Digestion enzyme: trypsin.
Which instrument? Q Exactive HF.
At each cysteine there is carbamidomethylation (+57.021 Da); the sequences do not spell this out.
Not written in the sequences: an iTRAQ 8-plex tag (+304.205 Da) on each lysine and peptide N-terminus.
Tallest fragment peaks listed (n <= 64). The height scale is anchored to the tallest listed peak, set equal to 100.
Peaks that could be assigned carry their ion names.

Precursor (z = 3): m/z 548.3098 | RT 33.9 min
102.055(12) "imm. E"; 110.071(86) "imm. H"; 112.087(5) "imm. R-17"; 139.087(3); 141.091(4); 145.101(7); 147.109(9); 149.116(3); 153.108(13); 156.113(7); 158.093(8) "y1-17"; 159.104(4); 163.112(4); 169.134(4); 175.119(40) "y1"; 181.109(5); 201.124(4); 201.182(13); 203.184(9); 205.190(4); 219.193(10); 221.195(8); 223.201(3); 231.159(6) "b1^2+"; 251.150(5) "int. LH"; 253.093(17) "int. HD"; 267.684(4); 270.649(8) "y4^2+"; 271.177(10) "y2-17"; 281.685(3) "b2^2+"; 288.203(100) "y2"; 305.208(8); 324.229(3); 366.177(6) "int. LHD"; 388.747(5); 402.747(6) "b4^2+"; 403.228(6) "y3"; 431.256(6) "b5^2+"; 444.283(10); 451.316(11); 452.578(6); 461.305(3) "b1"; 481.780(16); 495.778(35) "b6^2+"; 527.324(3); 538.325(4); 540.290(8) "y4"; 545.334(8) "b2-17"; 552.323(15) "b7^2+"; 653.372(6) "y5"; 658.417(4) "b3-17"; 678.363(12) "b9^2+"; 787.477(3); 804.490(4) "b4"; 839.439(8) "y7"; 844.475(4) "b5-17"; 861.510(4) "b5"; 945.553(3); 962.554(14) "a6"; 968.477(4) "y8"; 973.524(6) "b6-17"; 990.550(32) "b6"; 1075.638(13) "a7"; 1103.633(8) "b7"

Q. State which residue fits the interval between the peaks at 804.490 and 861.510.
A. With a residue mass of 57.021, glycine (G) matches the gap of 57.020.

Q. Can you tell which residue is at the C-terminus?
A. That is arginine (R).

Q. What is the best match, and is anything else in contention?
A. RTLEGELHDLR (confidence 99%)

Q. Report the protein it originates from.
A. Prelamin-A/C (A0A8C2NHG0), residues 156 to 166; number of other genes with the same peptide: 7.

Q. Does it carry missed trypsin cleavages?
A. Missed sites: 1, after R1.

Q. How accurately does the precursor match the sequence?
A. theoretical_mz=548.3108; error=-1.8 ppm.

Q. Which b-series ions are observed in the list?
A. b1, b2, b4, b5, b6, b7 and b9.